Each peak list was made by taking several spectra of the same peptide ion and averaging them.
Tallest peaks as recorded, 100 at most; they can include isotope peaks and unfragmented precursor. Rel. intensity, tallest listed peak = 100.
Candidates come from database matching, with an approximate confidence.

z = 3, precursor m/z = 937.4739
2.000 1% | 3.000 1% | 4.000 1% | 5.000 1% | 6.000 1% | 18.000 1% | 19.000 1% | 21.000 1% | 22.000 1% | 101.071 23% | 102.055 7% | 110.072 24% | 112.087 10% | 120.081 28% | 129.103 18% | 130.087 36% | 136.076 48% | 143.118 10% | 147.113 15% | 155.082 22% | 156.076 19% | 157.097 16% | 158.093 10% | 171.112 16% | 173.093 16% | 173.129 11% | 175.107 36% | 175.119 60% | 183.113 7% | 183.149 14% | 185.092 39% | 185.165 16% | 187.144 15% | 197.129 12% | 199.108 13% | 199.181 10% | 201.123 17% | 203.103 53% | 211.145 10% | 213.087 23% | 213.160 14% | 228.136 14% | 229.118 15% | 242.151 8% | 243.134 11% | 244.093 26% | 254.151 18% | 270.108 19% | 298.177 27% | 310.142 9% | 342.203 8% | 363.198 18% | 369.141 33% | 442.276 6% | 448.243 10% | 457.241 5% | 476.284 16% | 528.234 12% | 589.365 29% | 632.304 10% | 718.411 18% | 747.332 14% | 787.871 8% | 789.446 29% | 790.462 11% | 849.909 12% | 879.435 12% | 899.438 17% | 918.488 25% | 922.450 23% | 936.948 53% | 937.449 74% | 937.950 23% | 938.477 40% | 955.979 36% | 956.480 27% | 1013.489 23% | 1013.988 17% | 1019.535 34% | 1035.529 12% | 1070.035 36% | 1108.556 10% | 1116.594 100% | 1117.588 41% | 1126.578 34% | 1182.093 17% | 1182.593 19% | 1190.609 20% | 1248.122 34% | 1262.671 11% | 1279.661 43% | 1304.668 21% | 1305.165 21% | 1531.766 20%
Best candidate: TTLDQLLDIVQGPDYPTEAEIITSR with a sodium ion in place of a proton (+21.982 Da); the site is not settled
Probability: 99%
Also possible: nothing close
What each peak is: 101.071 imm(Q), 102.055 imm(E), 112.087 imm(R-NH3), 136.076 imm(Y), 155.082 GP internal, 158.093 y1-NH3+, 171.112 PT-CO internal, 175.107 a2+, 175.119 y1+, 185.092 b2-H2O+, 185.165 IV-CO internal, 199.108 PT internal, 201.123 LD-CO internal, 203.103 b2+, 213.087 PD internal, 213.160 IV internal, 228.136 VQ internal, 229.118 LD internal, 242.151 QL internal, 243.134 EI internal, 244.093 DQ internal, 270.108 GPD internal, 298.177 b3-H2O+, 363.198 y3+, 476.284 y4+, 528.234 PTEAE internal, 589.365 y5+, 718.411 y6+, 789.446 y7+, 790.462 y7+ isotope, 879.435 y16-H2O++, 918.488 y8+, 922.450 b8+, 1013.489 y18++, 1013.988 y18++ isotope, 1019.535 y9+, 1035.529 b9+, 1070.035 y19++, 1116.594 y10+, 1117.588 y10+ isotope, 1126.578 y20++, 1182.093 y21-NH3++, 1182.593 y21-NH3++ isotope, 1190.609 y21++, 1248.122 y22++, 1262.671 b11+, 1279.661 y11+, 1304.668 y23++, 1305.165 y23++ isotope, 1531.766 b14+

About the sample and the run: The biological source of the sample is Escherichia coli. How were the ions fragmented? By HCD.